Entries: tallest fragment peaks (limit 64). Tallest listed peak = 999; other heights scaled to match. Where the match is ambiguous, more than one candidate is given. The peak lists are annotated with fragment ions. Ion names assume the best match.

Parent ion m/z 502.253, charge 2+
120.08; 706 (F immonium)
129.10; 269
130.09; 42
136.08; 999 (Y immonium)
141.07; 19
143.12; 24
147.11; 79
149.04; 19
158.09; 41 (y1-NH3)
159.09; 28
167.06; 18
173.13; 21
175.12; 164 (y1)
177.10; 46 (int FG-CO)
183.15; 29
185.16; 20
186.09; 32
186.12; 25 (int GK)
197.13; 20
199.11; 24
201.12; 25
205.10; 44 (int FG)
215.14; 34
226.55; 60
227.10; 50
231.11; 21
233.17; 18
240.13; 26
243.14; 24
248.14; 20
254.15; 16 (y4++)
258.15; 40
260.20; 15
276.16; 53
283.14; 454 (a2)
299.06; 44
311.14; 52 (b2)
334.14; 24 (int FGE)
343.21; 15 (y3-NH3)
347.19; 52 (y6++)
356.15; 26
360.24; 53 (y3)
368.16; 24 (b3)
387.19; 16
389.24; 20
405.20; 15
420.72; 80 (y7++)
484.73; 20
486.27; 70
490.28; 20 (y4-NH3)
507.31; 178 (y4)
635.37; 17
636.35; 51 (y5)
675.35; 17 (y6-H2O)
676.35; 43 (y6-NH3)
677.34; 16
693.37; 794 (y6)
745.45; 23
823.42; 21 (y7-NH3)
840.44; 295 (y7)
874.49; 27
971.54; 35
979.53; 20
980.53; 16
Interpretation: YFGEFGKR - near certain
Modified residues: none
Molecular formula: C48H66N12O12
Calculated mass: 1002.4923 Da
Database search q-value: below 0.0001

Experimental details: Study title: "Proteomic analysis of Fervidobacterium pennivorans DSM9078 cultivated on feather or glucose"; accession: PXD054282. Sample: Fervidobacterium pennivorans DSM 9078. Conditions of this sample: strain: DSM 9078; genome: CP003260. Protein cleavage by trypsin. For these measurements the instrument was Orbitrap Exploris 480.